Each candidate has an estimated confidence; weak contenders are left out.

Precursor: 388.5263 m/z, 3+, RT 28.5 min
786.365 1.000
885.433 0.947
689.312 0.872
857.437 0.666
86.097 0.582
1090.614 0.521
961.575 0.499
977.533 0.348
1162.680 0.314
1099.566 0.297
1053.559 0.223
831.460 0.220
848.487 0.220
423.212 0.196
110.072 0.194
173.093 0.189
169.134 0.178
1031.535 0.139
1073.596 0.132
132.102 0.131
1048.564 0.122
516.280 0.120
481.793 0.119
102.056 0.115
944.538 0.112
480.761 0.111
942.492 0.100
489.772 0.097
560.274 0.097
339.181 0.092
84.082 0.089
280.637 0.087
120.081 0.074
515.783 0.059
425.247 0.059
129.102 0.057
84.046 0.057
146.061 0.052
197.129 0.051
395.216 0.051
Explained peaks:
132.102 y1
423.212 b3
560.274 b4
280.637 b4^2
689.312 b5
786.365 b6
885.433 b7
395.216 a3
857.437 a7
169.134 int. PV-28
197.129 int. PV
84.046 E-18 immonium
86.097 L/I immonium
102.056 E immonium
110.072 H immonium
Peptide: REHHEPVM[+15.9949]I
How sure: 99%
Mods: oxidation on M8 | Molecular formula: C49H78N16O15S | Source protein: Death-associated protein kinase 1 (DAPK1, P53355) | Species: Homo sapiens | Precursor neutral mass: 1162.557 Da

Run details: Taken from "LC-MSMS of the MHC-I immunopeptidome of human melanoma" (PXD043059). The sample originates from Homo sapiens. Sample details: extract: MHC class I immunoprecipitated peptides. Measurement was carried out with no protease digestion. Mass spectrometer used: orbitrap.